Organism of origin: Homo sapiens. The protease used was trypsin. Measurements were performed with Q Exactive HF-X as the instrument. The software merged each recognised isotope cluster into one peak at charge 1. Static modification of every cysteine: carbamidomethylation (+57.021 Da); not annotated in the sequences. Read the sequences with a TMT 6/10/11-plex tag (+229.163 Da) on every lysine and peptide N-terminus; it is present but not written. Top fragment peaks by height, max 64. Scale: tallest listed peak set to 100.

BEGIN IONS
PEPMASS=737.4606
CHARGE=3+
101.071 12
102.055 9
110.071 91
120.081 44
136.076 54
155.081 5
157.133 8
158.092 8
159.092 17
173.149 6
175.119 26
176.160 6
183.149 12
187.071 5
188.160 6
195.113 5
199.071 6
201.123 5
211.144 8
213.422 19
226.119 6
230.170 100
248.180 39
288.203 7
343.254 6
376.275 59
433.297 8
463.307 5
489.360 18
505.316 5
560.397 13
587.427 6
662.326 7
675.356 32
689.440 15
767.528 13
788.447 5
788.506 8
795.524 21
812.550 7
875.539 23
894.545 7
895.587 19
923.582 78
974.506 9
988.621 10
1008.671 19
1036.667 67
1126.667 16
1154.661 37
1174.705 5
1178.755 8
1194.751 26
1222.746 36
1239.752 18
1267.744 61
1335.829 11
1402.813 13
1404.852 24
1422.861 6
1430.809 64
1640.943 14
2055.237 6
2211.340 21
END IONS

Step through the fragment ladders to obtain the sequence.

The precursor sits at m/z 737.4606 with charge 3+, so the neutral mass is 2209.360 Da.

With water plus a proton (19.018) as the starting point, the y ladder from the C-terminus reads:
y1 376.275: +357.257 = K(+229.16)
y2 489.360: +113.085 = L/I
y3 560.397: +71.037 = A
y4 689.440: +129.043 = E
y5 788.506: +99.066 = V
y6 875.539: +87.033 = S
y7 988.621: +113.082 = L/I
y8 1174.705: +186.084 = W
From the final y ion to the full peptide (MH+): 1035.66 = a gap, not read here

Beginning at a proton (1.007), read the b ions from the N-terminus:
b1 587.427: +586.420 = K(+229.16) with the terminal +229.16
b3 795.524: +208.097 = a gap that fits A + H (order open)
b4 923.582: +128.058 = Q
b5 1036.667: +113.085 = L/I
b6 1222.746: +186.079 = W
b7 1335.829: +113.083 = L/I
b8 1422.861: +87.032 = S

Together the steps give K<gap 208.097>QLWLSVEALK, with each open stretch written as its mass. Each L may be isoleucine.

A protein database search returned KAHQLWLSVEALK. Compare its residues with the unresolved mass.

- AH: calculated 208.096, observed 208.097
Peptide mass: 2209.356 Da (calculated).

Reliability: 0.99
Annotated peaks:
101.071 immonium Q
102.055 immonium E
110.071 immonium H
159.092 immonium W
230.170 tag ion
376.275 y1
489.360 y2
560.397 y3
587.427 b1
689.440 y4
767.528 a3
788.506 y5
795.524 b3
875.539 y6
895.587 a4
923.582 b4
988.621 y7
1008.671 a5
1036.667 b5
1174.705 y8
1194.751 a6
1222.746 b6
1335.829 b7
1404.852 b8-H2O
1422.861 b8